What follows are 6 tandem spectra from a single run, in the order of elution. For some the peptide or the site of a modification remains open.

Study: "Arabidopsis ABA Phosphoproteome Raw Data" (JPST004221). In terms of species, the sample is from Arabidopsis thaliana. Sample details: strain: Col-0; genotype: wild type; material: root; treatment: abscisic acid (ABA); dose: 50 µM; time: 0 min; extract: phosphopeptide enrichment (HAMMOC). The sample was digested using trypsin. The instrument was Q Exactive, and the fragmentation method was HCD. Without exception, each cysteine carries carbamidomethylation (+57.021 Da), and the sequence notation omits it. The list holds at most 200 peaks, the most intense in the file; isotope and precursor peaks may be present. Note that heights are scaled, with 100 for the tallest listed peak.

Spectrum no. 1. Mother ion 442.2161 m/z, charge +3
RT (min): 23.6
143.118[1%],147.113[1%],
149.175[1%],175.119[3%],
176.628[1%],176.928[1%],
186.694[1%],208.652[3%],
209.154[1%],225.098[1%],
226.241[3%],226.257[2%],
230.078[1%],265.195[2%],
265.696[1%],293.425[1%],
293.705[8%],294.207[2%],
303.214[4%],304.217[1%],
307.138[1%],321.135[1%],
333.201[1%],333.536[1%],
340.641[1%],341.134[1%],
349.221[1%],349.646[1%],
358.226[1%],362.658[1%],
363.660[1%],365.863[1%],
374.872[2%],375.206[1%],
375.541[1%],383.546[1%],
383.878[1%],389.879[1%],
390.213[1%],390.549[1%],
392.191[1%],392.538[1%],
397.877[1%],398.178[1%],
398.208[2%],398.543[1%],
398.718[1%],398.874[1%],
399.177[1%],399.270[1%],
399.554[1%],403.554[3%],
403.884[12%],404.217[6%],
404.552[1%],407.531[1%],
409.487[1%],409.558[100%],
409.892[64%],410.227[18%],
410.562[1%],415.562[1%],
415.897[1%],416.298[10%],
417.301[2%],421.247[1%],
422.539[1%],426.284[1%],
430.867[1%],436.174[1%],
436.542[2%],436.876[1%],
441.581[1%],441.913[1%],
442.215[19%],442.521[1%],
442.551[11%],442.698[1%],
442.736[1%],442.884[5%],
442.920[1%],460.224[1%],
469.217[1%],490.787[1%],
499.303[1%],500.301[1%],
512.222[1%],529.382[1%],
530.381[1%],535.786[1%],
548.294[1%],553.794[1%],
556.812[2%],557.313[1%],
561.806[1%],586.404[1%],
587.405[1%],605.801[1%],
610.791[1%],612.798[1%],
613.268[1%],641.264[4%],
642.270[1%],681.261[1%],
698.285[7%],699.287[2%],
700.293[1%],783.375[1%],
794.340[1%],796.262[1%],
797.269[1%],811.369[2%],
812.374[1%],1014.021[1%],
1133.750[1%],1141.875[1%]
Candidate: NDRGS[Phospho]EGLLKR
Reliability: near certain
Fragment ions: 409.56 [parent-98^3], 409.89 [parent-98^3 iso1], 442.22 [parent^3], 410.23 [parent-98^3 iso2], 442.55 [parent^3 iso1], 416.30 [y3], 293.71 [y5^2], 698.29 [b7-98], 442.88 [parent^3 iso2], 303.21 [y2], 641.26 [b6-98], 175.12 [y1], 208.65 [y3^2], 417.30 [y3 iso1], 265.20 [y4^2], 436.54 [parent-17^3], 294.21 [y5^2 iso1], 699.29 [b7-98 iso1], 811.37 [b8-98], 556.81 [y10-98^2], 586.40 [y5], 512.22 [b5-98], 529.38 [y4], 349.65 [b7-98^2], 796.26 [b7], 557.31 [y10-98^2 iso1], 349.22 [y6-18^2], 421.25 [y8-98^2], 358.23 [y6^2], 812.37 [b8-98 iso1], 410.56 [parent-98^3 iso3], 436.88 [parent-17^3 iso1], 321.14 [b6-98^2], 587.41 [y5 iso1], 265.70 [y4^2 iso1], 499.30 [y9-98^2], 304.22 [y2 iso1], 365.86 [y9^3], 642.27 [b6-98 iso1], 797.27 [b7 iso1], 605.80 [y10^2], 399.27 [y3-17], 230.08 [b2], 530.38 [y4 iso1], 700.29 [b7-98 iso2], 209.15 [y3^2 iso1]

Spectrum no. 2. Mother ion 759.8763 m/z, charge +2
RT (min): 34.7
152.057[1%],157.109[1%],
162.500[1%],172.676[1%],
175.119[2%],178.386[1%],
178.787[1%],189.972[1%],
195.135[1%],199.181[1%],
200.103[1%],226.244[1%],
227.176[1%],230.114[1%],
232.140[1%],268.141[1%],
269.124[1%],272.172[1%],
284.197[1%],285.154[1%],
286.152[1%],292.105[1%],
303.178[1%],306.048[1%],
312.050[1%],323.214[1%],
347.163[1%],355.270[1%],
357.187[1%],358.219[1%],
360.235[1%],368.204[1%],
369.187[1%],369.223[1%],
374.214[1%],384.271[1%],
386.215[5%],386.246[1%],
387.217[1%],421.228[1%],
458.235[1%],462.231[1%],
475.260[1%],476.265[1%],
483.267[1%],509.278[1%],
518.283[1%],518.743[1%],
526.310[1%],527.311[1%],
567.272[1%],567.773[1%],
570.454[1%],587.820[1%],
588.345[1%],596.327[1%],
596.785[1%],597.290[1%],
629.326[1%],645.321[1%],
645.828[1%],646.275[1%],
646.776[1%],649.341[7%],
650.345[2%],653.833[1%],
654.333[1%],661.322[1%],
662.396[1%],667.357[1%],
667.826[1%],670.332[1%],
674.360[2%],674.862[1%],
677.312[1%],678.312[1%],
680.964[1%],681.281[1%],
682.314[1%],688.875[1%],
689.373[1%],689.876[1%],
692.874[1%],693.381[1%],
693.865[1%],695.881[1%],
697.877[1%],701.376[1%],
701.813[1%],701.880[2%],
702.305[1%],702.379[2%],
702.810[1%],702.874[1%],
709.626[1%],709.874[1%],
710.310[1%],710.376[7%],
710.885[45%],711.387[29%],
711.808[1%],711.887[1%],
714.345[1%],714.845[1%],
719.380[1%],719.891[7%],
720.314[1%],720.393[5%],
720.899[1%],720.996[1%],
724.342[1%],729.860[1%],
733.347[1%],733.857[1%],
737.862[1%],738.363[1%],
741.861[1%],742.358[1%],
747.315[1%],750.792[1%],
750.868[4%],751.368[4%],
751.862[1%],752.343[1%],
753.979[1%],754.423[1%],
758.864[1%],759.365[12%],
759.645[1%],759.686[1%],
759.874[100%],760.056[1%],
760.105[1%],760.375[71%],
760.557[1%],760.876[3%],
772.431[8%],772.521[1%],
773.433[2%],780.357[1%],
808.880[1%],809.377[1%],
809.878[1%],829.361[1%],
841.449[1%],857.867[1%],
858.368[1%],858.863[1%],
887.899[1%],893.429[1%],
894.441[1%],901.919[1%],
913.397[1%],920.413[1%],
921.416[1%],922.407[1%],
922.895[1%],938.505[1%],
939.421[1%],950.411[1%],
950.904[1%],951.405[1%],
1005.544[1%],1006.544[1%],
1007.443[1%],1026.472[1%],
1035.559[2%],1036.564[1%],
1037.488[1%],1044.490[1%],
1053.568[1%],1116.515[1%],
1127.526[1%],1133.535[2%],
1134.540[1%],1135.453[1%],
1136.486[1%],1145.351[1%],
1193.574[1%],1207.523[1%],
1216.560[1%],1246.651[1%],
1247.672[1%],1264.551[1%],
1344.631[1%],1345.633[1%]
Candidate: TQRPPS[Phospho]PSLTAQR
Reliability: very likely
Fragment ions: 759.87 [parent^2], 760.38 [parent^2 iso1], 710.89 [parent-98^2], 711.39 [parent-98^2 iso1], 772.43 [y7], 649.34 [b6-98], 386.22 [b3], 750.87 [parent-18^2], 751.37 [parent-18^2 iso1], 760.88 [parent^2 iso2], 1133.54 [y10], 773.43 [y7 iso1], 175.12 [y1], 650.35 [b6-98 iso1], 1035.56 [y10-98], 711.89 [parent-98^2 iso2], 1134.54 [y10 iso1], 475.26 [y4], 645.32 [y11^2], 567.27 [y10^2], 747.32 [b6], 1344.63 [b12], 230.11 [b2], 518.28 [y10-98^2], 1036.56 [y10-98 iso1], 374.21 [y3], 358.22 [a3], 387.22 [b3 iso1], 1345.63 [b12 iso1], 1246.65 [b12-98], 588.35 [y5], 1044.49 [b9], 645.83 [y11^2 iso1], 1116.52 [y10-17], 286.15 [y2-17], 1127.53 [b10-18], 157.11 [y1-18], 938.51 [y9-98], 1026.47 [b9-18], 369.19 [b3-17], 567.77 [y10^2 iso1], 483.27 [b4], 754.42 [y7-18], 518.74 [y9^2], 303.18 [y2], 939.42 [y8], 841.45 [y8-98], 368.20 [b3-18], 421.23 [y8-98^2], 458.24 [y4-17], 913.40 [b8-18], 922.41 [y8-17], 476.27 [y4 iso1], 357.19 [y3-17], 200.10 [int. AQ]

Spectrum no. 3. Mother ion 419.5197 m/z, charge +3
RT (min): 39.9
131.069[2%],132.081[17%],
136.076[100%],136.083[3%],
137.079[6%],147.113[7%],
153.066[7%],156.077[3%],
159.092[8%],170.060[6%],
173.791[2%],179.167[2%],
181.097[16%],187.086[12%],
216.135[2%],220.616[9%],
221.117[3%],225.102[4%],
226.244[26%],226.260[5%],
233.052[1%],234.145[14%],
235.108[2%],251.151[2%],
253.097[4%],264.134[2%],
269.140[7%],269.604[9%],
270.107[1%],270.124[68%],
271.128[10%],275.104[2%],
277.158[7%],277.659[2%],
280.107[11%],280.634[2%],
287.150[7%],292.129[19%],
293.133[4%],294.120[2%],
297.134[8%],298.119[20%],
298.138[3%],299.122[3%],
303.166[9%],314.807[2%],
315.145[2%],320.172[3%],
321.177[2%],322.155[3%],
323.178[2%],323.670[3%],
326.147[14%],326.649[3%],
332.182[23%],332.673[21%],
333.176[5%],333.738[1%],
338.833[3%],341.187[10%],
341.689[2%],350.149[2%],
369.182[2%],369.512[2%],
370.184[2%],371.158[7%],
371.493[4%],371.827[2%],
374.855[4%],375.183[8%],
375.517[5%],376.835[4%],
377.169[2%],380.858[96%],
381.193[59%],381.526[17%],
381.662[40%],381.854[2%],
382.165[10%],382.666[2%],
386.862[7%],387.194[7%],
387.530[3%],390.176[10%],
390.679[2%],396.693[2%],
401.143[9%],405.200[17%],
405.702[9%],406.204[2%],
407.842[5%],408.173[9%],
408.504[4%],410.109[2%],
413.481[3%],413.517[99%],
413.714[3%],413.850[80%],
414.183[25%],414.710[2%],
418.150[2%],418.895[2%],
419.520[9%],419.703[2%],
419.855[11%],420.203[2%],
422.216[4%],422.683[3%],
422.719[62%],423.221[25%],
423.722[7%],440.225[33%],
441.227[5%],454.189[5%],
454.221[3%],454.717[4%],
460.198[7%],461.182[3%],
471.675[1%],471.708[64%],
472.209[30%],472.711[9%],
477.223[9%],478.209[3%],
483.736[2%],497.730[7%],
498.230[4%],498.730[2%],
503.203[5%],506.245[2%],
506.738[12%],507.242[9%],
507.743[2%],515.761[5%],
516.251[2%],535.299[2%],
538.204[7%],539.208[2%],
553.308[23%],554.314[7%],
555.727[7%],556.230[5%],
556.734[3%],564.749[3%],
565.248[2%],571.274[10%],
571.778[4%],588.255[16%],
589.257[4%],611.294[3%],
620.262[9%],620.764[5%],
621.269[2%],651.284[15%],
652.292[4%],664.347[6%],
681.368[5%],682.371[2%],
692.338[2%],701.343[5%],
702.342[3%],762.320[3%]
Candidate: QWYQLHS[Phospho]SK
Reliability: near certain
Fragment ions: 136.08 [Y immonium], 413.52 [parent-18^3], 413.85 [parent-18^3 iso1], 471.71 [y7^2], 422.72 [y7-98^2], 381.66 [y6-17^2], 440.23 [y4-98], 472.21 [y7^2 iso1], 423.22 [y7-98^2 iso1], 414.18 [parent-18^3 iso2], 553.31 [y5-98], 298.12 [b2-17], 292.13 [int. YQ], 588.26 [b4-18], 651.28 [y5], 326.15 [y5^2], 234.15 [y2], 506.74 [b8-98^2], 419.86 [parent^3 iso1], 382.17 [y6-17^2 iso1], 390.18 [y6^2], 341.19 [y6-98^2], 472.71 [y7^2 iso2], 303.17 [y3-98], 401.14 [y3], 220.62 [y4-98^2], 269.60 [y4^2], 507.24 [b8-98^2 iso1], 419.52 [parent^3], 159.09 [W immonium], 297.13 [b2-18], 555.73 [b8^2], 538.20 [y4], 386.86 [parent-98^3], 423.72 [y7-98^2 iso2], 387.19 [parent-98^3 iso1], 554.31 [y5-98 iso1], 147.11 [y1], 277.16 [y5-98^2], 287.15 [a2], 460.20 [b3-18], 137.08 [Y immonium iso1], 681.37 [y6-98], 701.34 [b5-18], 556.23 [b8^2 iso1], 503.20 [b7-18^2], 515.76 [y8-98^2], 441.23 [y4-98 iso1], 293.13 [int. YQ iso1], 589.26 [b4-18 iso1], 376.84 [y8^3], 652.29 [y5 iso1], 461.18 [b3-17], 322.16 [int. WY-28], 387.53 [parent-98^3 iso2], 326.65 [y5^2 iso1], 478.21 [b3], 564.75 [y8^2], 702.34 [b5-18 iso1], 298.14 [b2-18 iso1], 556.73 [b8^2 iso2], 221.12 [y4-98^2 iso1], 762.32 [y6-17], 299.12 [b2-17 iso1], 377.17 [y8^3 iso1], 390.68 [y6^2 iso1], 251.15 [int. LH], 382.67 [y6-17^2 iso2], 277.66 [y5-98^2 iso1], 507.74 [b8-98^2 iso2], 315.15 [b2], 341.69 [y6-98^2 iso1], 216.14 [y2-18], 350.15 [int. WY], 418.15 [int. LHS[Phospho]], 264.13 [int. YQ-28], 682.37 [y6-98 iso1], 565.25 [y8^2 iso1], 539.21 [y4 iso1], 314.81 [y7^3], 270.11 [y4^2 iso1]

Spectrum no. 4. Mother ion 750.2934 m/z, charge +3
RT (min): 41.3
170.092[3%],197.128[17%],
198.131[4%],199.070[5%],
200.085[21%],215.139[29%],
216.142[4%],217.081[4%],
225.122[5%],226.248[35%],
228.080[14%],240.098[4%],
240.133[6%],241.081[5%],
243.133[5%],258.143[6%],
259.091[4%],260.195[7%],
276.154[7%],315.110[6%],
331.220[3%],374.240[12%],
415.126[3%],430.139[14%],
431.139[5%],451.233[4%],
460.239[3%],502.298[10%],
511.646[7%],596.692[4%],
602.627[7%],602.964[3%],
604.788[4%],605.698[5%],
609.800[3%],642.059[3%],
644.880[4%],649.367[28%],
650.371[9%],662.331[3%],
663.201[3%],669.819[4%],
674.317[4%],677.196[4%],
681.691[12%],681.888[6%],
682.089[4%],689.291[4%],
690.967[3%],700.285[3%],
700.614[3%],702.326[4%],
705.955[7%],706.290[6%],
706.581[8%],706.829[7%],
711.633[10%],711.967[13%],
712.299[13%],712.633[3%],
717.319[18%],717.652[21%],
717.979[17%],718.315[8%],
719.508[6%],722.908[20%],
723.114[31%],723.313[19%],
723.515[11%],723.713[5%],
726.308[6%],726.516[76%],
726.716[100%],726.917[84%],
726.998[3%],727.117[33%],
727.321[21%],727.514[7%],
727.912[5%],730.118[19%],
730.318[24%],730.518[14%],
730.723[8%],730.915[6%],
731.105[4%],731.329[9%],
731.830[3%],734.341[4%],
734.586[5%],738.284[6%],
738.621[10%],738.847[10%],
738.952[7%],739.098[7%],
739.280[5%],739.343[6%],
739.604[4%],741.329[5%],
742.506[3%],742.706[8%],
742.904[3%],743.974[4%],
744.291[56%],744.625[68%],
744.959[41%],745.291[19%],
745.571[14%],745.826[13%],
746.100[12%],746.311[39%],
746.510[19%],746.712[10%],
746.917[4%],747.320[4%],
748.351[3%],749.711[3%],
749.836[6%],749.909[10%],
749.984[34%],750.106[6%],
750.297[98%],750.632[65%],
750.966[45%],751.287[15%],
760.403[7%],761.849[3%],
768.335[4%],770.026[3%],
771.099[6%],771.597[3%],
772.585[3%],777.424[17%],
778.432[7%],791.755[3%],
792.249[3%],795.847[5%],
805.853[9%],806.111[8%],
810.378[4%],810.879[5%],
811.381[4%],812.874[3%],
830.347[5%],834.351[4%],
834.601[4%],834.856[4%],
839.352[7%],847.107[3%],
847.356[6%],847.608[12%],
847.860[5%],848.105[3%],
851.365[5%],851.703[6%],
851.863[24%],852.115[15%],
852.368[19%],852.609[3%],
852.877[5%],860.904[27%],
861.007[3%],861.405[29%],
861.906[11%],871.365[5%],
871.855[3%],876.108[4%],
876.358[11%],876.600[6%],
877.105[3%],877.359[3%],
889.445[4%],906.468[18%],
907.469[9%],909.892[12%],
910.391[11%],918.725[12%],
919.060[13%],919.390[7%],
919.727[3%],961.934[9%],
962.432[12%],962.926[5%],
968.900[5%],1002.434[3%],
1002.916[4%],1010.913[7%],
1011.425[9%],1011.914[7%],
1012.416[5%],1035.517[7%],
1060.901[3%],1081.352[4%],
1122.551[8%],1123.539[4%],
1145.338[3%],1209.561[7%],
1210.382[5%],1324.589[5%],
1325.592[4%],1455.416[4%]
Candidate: QSS[Phospho]M[Oxidation]EEHDSSEEQFQNLK
Reliability: likely
Lower-ranked matches: QSSM[Oxidation]EEHDS[Phospho]SEEQFQNLK (long shot); QS[Phospho]SM[Oxidation]EEHDSSEEQFQNLK (long shot)
Localization is not certain.
Fragment ions for the leading candidate: 750.30 [parent^3], 744.63 [parent-18^3 iso1], 750.63 [parent^3 iso1], 744.29 [parent-18^3], 750.97 [parent^3 iso2], 744.96 [parent-18^3 iso2], 649.37 [y5], 851.86 [y14-17^2], 745.29 [parent-18^3 iso3], 852.37 [y14-17^2 iso1], 906.47 [y7], 777.42 [y6], 374.24 [y3], 502.30 [y4], 907.47 [y7 iso1], 650.37 [y5 iso1], 1122.55 [y9], 1035.52 [y8], 778.43 [y6 iso1], 760.40 [y6-17], 1011.91 [y17-98^2], 511.65 [b8-18^2], 260.20 [y2], 1209.56 [y10], 199.07 [b2-17], 851.37 [y14-18^2], 1324.59 [y11], 795.85 [y13^2], 1012.42 [y17-98^2 iso1], 852.88 [y14-17^2 iso2], 1455.42 [b12-17], 1325.59 [y11 iso1], 889.45 [y7-17], 1002.92 [b17-98^2], 791.76 [b13-18^2], 663.20 [b11-18^2], 1060.90 [y17^2]

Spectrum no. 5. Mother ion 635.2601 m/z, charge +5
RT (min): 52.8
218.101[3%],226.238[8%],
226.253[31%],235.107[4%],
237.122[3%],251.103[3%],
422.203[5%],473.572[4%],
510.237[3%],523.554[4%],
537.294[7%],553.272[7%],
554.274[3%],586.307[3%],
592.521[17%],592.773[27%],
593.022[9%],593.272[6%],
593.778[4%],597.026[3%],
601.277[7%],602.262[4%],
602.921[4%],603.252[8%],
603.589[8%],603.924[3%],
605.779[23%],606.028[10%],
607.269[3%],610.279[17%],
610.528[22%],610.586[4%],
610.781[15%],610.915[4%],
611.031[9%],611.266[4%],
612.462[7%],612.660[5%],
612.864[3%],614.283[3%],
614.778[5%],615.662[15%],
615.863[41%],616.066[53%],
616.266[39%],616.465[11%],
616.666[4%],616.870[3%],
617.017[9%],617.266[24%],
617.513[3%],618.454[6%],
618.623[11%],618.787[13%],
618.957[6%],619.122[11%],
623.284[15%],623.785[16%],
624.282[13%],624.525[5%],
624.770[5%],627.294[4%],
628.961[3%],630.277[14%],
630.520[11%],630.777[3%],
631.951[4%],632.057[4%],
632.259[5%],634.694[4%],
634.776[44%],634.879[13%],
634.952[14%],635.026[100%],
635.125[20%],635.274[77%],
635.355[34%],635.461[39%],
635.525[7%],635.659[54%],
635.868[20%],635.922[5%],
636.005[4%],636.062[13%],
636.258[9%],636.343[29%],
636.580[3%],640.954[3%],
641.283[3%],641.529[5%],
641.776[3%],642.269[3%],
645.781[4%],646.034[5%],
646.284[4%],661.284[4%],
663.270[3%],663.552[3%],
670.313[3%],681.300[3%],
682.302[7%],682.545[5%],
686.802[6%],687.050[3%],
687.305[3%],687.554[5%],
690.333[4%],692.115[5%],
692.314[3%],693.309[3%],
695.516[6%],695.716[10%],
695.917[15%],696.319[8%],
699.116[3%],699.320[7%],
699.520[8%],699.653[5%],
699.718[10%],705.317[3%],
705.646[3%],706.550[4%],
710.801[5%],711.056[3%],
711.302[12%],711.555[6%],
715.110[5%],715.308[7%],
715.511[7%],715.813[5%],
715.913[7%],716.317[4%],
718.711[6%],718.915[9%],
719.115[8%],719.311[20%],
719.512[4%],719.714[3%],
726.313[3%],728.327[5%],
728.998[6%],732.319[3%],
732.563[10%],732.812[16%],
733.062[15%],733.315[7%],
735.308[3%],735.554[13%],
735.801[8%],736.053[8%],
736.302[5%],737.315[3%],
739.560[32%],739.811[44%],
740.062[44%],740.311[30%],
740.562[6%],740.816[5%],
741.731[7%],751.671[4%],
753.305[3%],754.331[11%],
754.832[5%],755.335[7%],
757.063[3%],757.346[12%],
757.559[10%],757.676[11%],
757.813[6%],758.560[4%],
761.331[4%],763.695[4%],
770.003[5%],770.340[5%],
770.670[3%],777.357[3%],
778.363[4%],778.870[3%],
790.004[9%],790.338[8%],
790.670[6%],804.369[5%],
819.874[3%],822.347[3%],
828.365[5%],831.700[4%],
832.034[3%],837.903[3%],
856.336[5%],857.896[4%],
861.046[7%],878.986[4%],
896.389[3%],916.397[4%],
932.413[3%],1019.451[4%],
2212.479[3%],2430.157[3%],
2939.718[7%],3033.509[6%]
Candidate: FSDYS[Phospho]GQGHGHQHFFDPESQNHSYQR
Reliability: likely
Lower-ranked matches: FSDY[Phospho]SGQGHGHQHFFDPESQNHSYQR (long shot); FS[Phospho]DYSGQGHGHQHFFDPESQNHSYQR (long shot)
Localization is not certain.
Fragment ions for the leading candidate: 616.07 [parent-98^5 iso2], 615.86 [parent-98^5 iso1], 616.27 [parent-98^5 iso3], 623.79 [y10^2 iso1], 623.28 [y10^2], 615.66 [parent-98^5], 624.28 [y10^2 iso2], 754.33 [y12^2], 553.27 [y4], 755.34 [y12^2 iso2], 804.37 [y6], 770.34 [y19^3 iso1], 754.83 [y12^2 iso1], 770.00 [y19^3], 690.33 [y5], 235.11 [b2], 831.70 [y21^3], 642.27 [b12-98^2], 614.28 [y10-18^2], 896.39 [y14^2], 705.32 [y17^3], 510.24 [y8^2], 705.65 [y17^3 iso1], 770.67 [y19^3 iso2], 832.03 [y21^3 iso1], 554.27 [y4 iso1]

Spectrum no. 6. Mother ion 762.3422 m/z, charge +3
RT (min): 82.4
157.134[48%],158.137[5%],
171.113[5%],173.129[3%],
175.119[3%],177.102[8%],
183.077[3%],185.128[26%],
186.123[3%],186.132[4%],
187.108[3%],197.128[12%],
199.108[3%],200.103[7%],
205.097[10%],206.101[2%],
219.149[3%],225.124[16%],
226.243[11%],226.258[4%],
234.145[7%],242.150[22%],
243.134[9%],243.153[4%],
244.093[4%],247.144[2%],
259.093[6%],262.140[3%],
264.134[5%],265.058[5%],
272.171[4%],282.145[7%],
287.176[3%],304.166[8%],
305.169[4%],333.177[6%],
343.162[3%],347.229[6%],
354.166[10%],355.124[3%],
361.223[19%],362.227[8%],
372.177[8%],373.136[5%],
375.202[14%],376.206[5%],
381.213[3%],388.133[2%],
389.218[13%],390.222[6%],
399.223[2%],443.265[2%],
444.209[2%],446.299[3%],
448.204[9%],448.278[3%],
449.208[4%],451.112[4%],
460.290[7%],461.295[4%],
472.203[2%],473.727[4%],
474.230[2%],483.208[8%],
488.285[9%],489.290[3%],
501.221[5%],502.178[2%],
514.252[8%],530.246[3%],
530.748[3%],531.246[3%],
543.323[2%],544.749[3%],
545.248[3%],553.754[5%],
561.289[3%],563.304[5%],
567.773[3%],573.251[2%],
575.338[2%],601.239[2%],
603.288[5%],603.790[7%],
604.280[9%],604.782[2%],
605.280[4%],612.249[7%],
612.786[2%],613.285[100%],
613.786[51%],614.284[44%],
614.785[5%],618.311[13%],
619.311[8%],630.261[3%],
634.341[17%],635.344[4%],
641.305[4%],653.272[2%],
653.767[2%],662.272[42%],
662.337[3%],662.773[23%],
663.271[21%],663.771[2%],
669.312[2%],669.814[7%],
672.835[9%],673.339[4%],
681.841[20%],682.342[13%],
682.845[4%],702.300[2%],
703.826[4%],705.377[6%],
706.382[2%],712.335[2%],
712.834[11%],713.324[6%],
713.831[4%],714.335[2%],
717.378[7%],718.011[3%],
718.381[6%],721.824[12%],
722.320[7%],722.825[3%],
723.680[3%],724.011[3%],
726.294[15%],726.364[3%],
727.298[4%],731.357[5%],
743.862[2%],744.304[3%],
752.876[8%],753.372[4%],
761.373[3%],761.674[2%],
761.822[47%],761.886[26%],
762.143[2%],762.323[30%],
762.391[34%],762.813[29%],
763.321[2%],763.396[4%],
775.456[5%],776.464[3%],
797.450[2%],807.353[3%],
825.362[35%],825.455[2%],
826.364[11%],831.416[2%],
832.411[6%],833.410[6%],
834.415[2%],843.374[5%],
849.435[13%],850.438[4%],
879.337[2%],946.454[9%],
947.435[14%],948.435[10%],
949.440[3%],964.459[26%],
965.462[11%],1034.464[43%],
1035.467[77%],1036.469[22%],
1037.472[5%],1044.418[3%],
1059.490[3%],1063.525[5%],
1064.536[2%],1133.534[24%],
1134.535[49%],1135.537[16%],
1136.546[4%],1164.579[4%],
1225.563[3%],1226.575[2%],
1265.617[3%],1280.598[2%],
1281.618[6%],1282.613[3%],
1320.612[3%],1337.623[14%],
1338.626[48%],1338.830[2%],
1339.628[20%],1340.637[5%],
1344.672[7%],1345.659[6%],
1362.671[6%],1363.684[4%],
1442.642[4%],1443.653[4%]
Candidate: [Acetyl]-SIEEENVPT[Phospho]TVDSGAADTTVK
Reliability: very likely
Lower-ranked matches: [Acetyl]-SIEEENVPTT[Phospho]VDSGAADTTVK (long shot)
Localization is not certain.
Fragment ions for the leading candidate: 825.36 [b7-18], 964.46 [y10], 634.34 [y6], 225.12 [b2-18], 726.29 [b6-18], 947.44 [y10-17], 849.44 [y9], 721.82 [y14^2], 826.36 [b7-18 iso1], 965.46 [y10 iso1], 948.44 [y10-17 iso1], 354.17 [b3-18], 672.84 [y14-98^2], 243.13 [b2], 946.45 [y10-18], 372.18 [b3], 483.21 [b4-18], 722.32 [y14^2 iso1], 200.10 [int. GAA], 612.25 [b5-18], 1344.67 [y14-98], 705.38 [y7], 347.23 [y3], 833.41 [y9-17 iso1], 832.41 [y9-17], 843.37 [b7], 1063.53 [y11], 373.14 [int. EEN], 501.22 [b4], 563.30 [y5], 1164.58 [y12], 727.30 [b6-18 iso1], 635.34 [y6 iso1], 673.34 [y14-98^2 iso1], 473.73 [y10-18^2], 1443.65 [y14 iso1], 1442.64 [y14], 850.44 [y9 iso1], 448.28 [y4], 630.26 [b5], 949.44 [y10-17 iso2], 744.30 [b6], 343.16 [int. ENV], 722.83 [y14^2 iso2], 355.12 [int. EEN-18], 474.23 [y10-18^2 iso1], 502.18 [int. EEEN], 831.42 [y9-18], 1064.54 [y11 iso1], 388.13 [int. EEE], 472.20 [int. EENV], 834.42 [y9-17 iso2], 706.38 [y7 iso1]
Likely co-fragmented peptide: AIGFVSDDVGLDADK, 2+, precursor 761.38. Ions: 185.13 [b2], 242.15 [b3], 262.14 [y2], 333.18 [y3], 389.22 [b4], 448.20 [y4], 488.29 [b5], 561.29 [y5], 618.31 [y6], 717.38 [y7], 1034.46 [y10], 1133.53 [y11], 1280.60 [y12], 1337.62 [y13]